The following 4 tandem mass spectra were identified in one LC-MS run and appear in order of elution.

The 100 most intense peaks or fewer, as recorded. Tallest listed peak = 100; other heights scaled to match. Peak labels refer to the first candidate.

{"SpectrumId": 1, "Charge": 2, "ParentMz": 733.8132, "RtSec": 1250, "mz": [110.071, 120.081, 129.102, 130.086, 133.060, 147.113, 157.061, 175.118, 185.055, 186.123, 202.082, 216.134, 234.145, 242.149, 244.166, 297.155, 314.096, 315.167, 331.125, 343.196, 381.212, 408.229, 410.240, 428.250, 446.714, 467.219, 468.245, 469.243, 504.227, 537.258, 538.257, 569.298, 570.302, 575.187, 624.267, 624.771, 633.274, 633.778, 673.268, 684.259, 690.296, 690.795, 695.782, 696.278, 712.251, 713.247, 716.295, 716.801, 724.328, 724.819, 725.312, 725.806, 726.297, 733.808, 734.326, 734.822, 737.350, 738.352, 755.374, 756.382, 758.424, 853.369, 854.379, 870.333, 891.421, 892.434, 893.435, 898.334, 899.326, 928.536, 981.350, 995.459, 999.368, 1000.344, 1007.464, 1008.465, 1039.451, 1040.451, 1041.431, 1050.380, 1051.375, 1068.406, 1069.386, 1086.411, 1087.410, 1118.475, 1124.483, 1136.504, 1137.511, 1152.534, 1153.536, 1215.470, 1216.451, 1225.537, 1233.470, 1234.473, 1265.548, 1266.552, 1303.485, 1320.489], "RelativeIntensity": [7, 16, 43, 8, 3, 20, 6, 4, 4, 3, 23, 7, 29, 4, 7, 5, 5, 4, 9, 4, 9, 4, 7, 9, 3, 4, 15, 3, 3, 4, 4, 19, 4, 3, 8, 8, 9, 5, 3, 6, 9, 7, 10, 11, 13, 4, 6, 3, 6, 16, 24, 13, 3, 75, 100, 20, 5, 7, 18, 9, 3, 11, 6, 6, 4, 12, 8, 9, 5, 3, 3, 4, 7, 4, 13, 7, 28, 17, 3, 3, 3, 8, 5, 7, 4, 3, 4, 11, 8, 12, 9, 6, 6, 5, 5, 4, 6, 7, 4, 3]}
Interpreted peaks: y1 +K at 147.113, y2 +S at 234.145, y3 +F at 381.212, y4 +S at 468.245, y5 +T at 569.298, y6 +W at 755.374, y7 +H at 892.434, y7²⁺ at 446.714, y8 +D at 1007.464, y8²⁺ at 504.227, y9 +E at 1136.504, y10 +E at 1265.548, y10²⁺ at 633.274, y11²⁺ +N at 690.296, b2 +SN at 202.082, b3 +E at 331.125, b5 +ED at 575.187, b6 +H at 712.251, b7 +W at 898.334, b8 +T at 999.368, b9 +S at 1086.411, b10 +F at 1233.470, b11 +S at 1320.489, y1-H2O at 129.102, y1-NH3 at 130.086, y2-H2O at 216.134, y6-H2O at 737.350, y6-NH3 at 738.352, y9-H2O at 1118.475, y10-H2O²⁺ at 624.267, b2-NH3 at 185.055, b3-NH3 at 314.096, b8-H2O at 981.350, b9-H2O at 1068.406, b9-NH3 at 1069.386, b10-H2O at 1215.470, b10-NH3 at 1216.451, b11-NH3 at 1303.485, a6 at 684.259, a7 at 870.333, p-H2O²⁺ at 724.819, p-NH3²⁺ at 725.312, p²⁺ at 733.808, immonium H at 110.071, immonium F at 120.081, y5 13C at 570.302, y10-H2O²⁺ 13C at 624.771, y10²⁺ 13C at 633.778, y11²⁺ 13C at 690.795, y6 13C at 756.382, y7 13C at 893.435, y8 13C at 1008.465, b9 13C at 1087.410, y9 13C at 1137.511, b10 13C at 1234.473, y10 13C at 1266.552
First choice: SNEEDHWTSFSK (confidence 99%)
PTMs: none
Explained intensity: 61%
Organism: Cellulophaga lytica
Probable second peptide in the scan: EGKIWEQEYER, 2+, precursor 733.85. Ions: y1 at 175.118, b3 at 315.167, b4 at 428.250, y5 at 724.328, y6 at 853.369, y7 at 1039.451, y8 at 1152.534

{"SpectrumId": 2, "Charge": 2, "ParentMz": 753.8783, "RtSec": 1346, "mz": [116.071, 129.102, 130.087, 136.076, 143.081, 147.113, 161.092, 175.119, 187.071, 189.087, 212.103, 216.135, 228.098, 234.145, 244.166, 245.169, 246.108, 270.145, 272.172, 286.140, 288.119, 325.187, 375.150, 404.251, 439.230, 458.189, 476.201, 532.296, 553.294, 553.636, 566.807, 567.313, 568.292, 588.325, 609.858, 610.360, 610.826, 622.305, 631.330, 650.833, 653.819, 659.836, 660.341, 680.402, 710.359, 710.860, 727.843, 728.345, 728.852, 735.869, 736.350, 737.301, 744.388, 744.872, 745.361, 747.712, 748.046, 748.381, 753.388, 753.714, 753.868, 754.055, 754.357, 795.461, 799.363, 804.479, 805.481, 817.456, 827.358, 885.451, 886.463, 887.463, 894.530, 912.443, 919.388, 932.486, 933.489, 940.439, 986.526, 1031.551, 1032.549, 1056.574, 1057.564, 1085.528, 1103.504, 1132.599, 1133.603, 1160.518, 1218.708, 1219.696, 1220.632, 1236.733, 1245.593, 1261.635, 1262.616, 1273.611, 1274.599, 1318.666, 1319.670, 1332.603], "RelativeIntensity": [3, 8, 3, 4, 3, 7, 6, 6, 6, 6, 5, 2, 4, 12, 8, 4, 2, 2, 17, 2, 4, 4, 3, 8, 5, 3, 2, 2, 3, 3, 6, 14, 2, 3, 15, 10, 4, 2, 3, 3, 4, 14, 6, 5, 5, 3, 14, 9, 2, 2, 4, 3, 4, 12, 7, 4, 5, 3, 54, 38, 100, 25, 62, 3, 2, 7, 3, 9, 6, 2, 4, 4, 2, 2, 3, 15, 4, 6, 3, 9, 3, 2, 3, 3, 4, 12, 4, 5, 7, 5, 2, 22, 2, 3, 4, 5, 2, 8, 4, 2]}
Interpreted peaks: y1 +K at 147.113, y2 +S at 234.145, y4 +GL at 404.251, y5 +Y at 567.313, y6 +I at 680.402, y7 +H at 817.456, y8 +D at 932.486, y9 +V at 1031.551, y10 +T at 1132.599, y10²⁺ at 566.807, y11 +E at 1261.635, y11²⁺ at 631.330, y12 +G at 1318.666, y12²⁺ at 659.836, y13²⁺ +T at 710.359, b2 +ST at 189.087, b3 +G at 246.108, b4 +E at 375.150, b5 +T at 476.201, b8 +VDH at 827.358, b9 +I at 940.439, b10 +Y at 1103.504, b11 +G at 1160.518, b12 +L at 1273.611, y1-H2O at 129.102, y1-NH3 at 130.087, y2-H2O at 216.135, y12-H2O²⁺ at 650.833, b3-H2O at 228.098, b5-H2O at 458.189, a2 at 161.092, a8 at 799.363, a9 at 912.443, p-H2O²⁺ at 744.872, p-NH3²⁺ at 745.361, int(GE) at 187.071, int(TGE) at 288.119, immonium Y at 136.076, y12²⁺ 13C at 660.341, y13²⁺ 13C at 710.860, y8 13C at 933.489, y9 13C at 1032.549, y10 13C at 1133.603, y12 13C at 1319.670
First choice: STGETVDHIYGLSK (confidence 99%)
PTMs: none
Explained intensity: 33%
Organism: Cellulophaga lytica

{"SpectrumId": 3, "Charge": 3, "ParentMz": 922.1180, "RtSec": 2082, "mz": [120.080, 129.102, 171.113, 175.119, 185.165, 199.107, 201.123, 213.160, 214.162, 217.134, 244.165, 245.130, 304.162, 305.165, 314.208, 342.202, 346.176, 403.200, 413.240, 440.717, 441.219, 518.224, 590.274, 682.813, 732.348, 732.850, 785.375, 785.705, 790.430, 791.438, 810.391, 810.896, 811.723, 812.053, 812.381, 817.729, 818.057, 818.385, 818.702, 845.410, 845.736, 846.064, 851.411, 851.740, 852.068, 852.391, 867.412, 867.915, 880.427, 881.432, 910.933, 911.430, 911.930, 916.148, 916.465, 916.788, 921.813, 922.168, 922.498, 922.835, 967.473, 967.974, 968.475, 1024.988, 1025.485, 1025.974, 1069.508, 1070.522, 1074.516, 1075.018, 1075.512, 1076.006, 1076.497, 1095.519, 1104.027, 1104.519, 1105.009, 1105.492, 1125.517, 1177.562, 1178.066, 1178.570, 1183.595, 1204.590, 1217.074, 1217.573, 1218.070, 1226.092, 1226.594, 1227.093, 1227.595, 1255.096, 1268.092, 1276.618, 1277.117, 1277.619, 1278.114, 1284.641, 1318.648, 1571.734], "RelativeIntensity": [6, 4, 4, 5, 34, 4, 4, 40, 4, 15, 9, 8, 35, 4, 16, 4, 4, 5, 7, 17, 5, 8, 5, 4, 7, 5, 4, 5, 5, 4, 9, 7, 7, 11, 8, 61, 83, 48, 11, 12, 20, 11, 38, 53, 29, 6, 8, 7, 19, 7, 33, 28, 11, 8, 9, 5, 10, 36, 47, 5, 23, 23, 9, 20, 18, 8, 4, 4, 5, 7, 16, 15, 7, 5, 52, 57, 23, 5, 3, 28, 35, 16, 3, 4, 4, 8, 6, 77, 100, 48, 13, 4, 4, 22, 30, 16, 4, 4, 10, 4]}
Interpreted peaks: y1 +R at 175.119, y2 +E at 304.162, y7 at 880.427, y7²⁺ at 440.717, y10²⁺ +PSD at 590.274, y12²⁺ +NA at 682.813, y13²⁺ +V at 732.348, y15²⁺ +GV at 810.391, y16²⁺ +N at 867.412, y17²⁺ +S at 910.933, y18²⁺ +I at 967.473, y19²⁺ +D at 1024.988, y20²⁺ +T at 1075.512, y21²⁺ +G at 1104.027, y22²⁺ +F at 1177.562, y23²⁺ +P at 1226.092, y23³⁺ at 817.729, y24³⁺ +T at 851.411, b2 +LV at 213.160, b3 +T at 314.208, y6-H2O²⁺ at 403.200, y23-H2O²⁺ at 1217.074, y23-NH3²⁺ at 1217.573, y24-NH3²⁺ at 1268.092, b13-NH3 at 1284.641, a2 at 185.165, int(TP-CO) at 171.113, int(TP) at 199.107, int(VT) at 201.123, int(PF-CO) at 217.134, int(PF) at 245.130, int(TPF) at 346.176, int(PFGTD) at 518.224, immonium F at 120.080, b2 13C at 214.162, y2 13C at 305.165, y7²⁺ 13C at 441.219, y13²⁺ 13C at 732.850, y15²⁺ 13C at 810.896, y23³⁺ 13C at 818.057, y23³⁺ 13C2 at 818.385, y24³⁺ 13C at 851.740, y24³⁺ 13C2 at 852.068, y16²⁺ 13C at 867.915, y7 13C at 881.432, y17²⁺ 13C at 911.430, y17²⁺ 13C2 at 911.930, y18²⁺ 13C at 967.974, y18²⁺ 13C2 at 968.475, y19²⁺ 13C at 1025.485, y20²⁺ 13C at 1076.006, y22²⁺ 13C at 1178.066, y22²⁺ 13C2 at 1178.570, y23-NH3²⁺ 13C at 1218.070, y23²⁺ 13C at 1226.594, y23²⁺ 13C2 at 1227.093, y23²⁺ 13C3 at 1227.595
First choice: LVTPFGTDISNGVVNAPSDGFTRDER (confidence 90%)
PTMs: none
Explained intensity: 72%
Organism: Cellulophaga lytica

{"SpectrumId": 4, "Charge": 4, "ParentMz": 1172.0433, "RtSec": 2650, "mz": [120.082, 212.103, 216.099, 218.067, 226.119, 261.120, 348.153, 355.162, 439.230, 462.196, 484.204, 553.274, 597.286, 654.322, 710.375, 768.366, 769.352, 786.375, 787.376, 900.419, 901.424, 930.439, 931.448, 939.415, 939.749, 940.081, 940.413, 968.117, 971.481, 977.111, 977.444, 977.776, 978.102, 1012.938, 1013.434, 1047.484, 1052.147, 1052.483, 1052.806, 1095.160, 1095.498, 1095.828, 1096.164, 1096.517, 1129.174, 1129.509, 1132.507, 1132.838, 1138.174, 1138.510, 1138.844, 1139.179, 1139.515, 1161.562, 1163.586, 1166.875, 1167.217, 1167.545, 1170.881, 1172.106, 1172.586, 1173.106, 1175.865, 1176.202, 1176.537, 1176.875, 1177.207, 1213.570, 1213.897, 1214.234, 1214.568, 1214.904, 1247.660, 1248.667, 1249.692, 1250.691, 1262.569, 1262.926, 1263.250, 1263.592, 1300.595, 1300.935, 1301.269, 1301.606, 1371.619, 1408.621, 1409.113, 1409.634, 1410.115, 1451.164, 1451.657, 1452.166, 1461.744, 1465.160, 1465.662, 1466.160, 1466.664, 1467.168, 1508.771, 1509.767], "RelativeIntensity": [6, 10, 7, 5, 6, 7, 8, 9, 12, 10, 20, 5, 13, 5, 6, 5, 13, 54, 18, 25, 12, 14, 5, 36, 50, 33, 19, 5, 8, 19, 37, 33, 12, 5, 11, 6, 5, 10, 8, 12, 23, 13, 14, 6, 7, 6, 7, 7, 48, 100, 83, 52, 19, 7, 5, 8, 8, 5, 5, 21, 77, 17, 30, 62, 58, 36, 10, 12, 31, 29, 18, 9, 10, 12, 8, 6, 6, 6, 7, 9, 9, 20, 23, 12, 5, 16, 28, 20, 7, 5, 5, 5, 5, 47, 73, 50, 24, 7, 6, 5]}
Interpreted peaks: y2 +QN at 261.120, y3 +S at 348.153, y4 +N at 462.196, y7 +PNI at 786.375, y8 +N at 900.419, y9 +F at 1047.484, b8 at 930.439, b18²⁺ at 1012.938, b22²⁺ at 1262.569, b24²⁺ +YE at 1408.621, b24³⁺ at 939.415, b25²⁺ +I at 1465.160, b25³⁺ at 977.111, b27³⁺ +PQ at 1052.147, b28³⁺ +E at 1095.160, b29³⁺ +E at 1138.174, b30³⁺ +I at 1175.865, b31³⁺ +L at 1213.570, b33³⁺ +FN at 1300.595, y7-H2O at 768.366, y7-NH3 at 769.352, int(NP) at 212.103, int(SQ) at 216.099, int(PQ) at 226.119, int(PQE) at 355.162, int(NPNI) at 439.230, int(PQEE) at 484.204, int(PQEEI) at 597.286, int(PNINSQ) at 654.322, int(PQEEIL) at 710.375, immonium F at 120.082, y7 13C at 787.376, y8 13C at 901.424, b8 13C at 931.448, b24³⁺ 13C at 939.749, b24³⁺ 13C2 at 940.081, b24³⁺ 13C3 at 940.413, b25³⁺ 13C at 977.444, b25³⁺ 13C2 at 977.776, b18²⁺ 13C at 1013.434, b27³⁺ 13C at 1052.483, b28³⁺ 13C at 1095.498, b28³⁺ 13C2 at 1095.828, b28³⁺ 13C3 at 1096.164, b29³⁺ 13C at 1138.510, b29³⁺ 13C2 at 1138.844, b29³⁺ 13C3 at 1139.179, b30³⁺ 13C at 1176.202, b30³⁺ 13C2 at 1176.537, b30³⁺ 13C3 at 1176.875, b31³⁺ 13C at 1213.897, b31³⁺ 13C2 at 1214.234, b31³⁺ 13C3 at 1214.568, b33³⁺ 13C at 1300.935, b33³⁺ 13C2 at 1301.269, b33³⁺ 13C3 at 1301.606, b24²⁺ 13C at 1409.113, b25²⁺ 13C at 1465.662, b25²⁺ 13C2 at 1466.160, b25²⁺ 13C3 at 1466.664
First choice: TRGSNWLDFSGDSFSHDDERLTYEIPQEEILFNPNINSQN (confidence 99%)
PTMs: none
Explained intensity: 79%
Organism: Cellulophaga lytica

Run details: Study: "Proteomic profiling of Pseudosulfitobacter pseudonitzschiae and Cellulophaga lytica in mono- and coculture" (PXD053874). Species in the dataset: Cellulophaga lytica and Pseudosulfitobacter pseudonitzschiae. Sample details: material: cells from agar colonies; medium: RMAR agar (1.2% agar). Digestion: trypsin. Instrument: Orbitrap Exploris 480, HCD.